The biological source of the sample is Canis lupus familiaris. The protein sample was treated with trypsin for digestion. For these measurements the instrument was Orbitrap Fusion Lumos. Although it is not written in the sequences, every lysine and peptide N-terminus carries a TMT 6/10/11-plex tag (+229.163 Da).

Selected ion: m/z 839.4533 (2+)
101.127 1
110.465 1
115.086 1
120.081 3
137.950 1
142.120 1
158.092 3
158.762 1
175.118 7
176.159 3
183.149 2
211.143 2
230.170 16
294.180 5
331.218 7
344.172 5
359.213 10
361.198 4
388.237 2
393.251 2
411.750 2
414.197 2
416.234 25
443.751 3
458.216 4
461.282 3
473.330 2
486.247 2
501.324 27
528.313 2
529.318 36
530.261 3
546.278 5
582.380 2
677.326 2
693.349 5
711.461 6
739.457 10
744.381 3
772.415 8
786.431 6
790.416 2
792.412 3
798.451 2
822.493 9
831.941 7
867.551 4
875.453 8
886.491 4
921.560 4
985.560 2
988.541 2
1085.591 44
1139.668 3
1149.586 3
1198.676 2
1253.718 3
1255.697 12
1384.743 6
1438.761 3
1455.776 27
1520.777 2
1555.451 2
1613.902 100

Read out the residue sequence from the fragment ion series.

The precursor m/z of 839.4533 at charge 2+ translates to a neutral mass of 1676.892 Da.

In the y series, reading runs from the C-terminus and begins at water plus a proton (19.018):
y1 175.118: +156.100 = R
y2 361.198: +186.080 = W
y4 546.278: +185.080 = a mass that would fit A + N, or G + Q
y5 693.349: +147.071 = F
y6 792.412: +99.063 = V
y? 1149.586: +357.174 = residues left unassigned
Beyond the last y ion, up to the whole peptide (MH+): 528.31 = a mass that would fit L/I + W, after taking off the terminal +229.16

The b ions, taken from the N-terminus, build up from a proton (1.007):
b1 359.213: +358.206 = E with the terminal +229.16
b2 416.234: +57.021 = G
b3 529.318: +113.084 = L/I
b5 739.457: +210.139 = a mass that would fit L/I + P
b6 886.491: +147.034 = M(+15.99)
b7 985.560: +99.069 = V

The steps fix EGL[gap 210.139]M(ox)VF[gap 185.080]WR, where a mass stands for residues that they leave open. L stands for leucine or isoleucine, which have the same mass.

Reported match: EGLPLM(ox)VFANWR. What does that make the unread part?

PL accounts for the 210.139 gap (calc. 210.137).
AN accounts for the 185.080 gap (calc. 185.080).
Calculated mass 1676.891 Da; observed 1676.892 Da.

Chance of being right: 99%
Peaks accounted for: 120.081 imm. F, 158.092 y1-17, 175.118 y1, 230.170 tag ion, 331.218 a1, 344.172 y2-17, 359.213 b1, 361.198 y2, 388.237 a2, 416.234 b2, 458.216 y3-17, 501.324 a3, 529.318 b3, 546.278 y4, 693.349 y5, 711.461 a5, 739.457 b5, 792.412 y6, 822.493 b6-64, 875.453 y7-64, 886.491 b6, 921.560 b7-64, 985.560 b7, 988.541 y8-64, 1085.591 y9-64, 1139.668 b9-64, 1149.586 y9, 1198.676 y10-64, 1255.697 y11-64